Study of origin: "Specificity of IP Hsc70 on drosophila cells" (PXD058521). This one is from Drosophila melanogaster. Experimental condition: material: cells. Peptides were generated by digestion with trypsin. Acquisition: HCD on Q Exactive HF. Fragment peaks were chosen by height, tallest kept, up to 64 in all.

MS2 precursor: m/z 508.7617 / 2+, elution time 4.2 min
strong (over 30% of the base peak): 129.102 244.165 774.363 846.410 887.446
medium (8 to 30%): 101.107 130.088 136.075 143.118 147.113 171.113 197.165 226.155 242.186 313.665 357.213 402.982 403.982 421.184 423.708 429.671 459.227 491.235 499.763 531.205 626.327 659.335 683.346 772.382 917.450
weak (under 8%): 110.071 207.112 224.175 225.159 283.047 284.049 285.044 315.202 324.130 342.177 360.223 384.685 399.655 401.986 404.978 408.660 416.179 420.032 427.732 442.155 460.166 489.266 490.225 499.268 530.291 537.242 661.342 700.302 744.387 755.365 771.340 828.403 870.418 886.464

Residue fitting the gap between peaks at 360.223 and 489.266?
The match is glutamate (E): gap 129.043, residue mass 129.043.

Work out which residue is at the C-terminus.
That is lysine (K).

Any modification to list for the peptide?
No modification to report.

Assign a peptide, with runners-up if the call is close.
VAYGHENVK
Confidence: near certain
Alternative assignments: nothing close

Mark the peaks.
129.10 = y1-H2O, 846.41 = y7, 143.12 = a2, 136.08 = imm Y, 683.35 = y6, 423.71 = y7++, 459.23 = y8++, 171.11 = b2, 147.11 = y1, 130.09 = y1-NH3, 917.45 = y8, 101.11 = imm K, 313.67 = y5++, 626.33 = y5, 342.18 = y6++, 360.22 = y3, 489.27 = y4, 110.07 = imm H, 771.34 = b7, 324.13 = internal GHE, 828.40 = y7-H2O

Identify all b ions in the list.
b2 and b7.

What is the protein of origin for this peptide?
Voltage-dependent anion-selective channel (porin, Q94920), residues 115 to 123.

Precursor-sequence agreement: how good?
theoretical_mz=508.7616; error=+0.2 ppm.

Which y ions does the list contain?
y1, y3, y4, y5, y6, y7 and y8.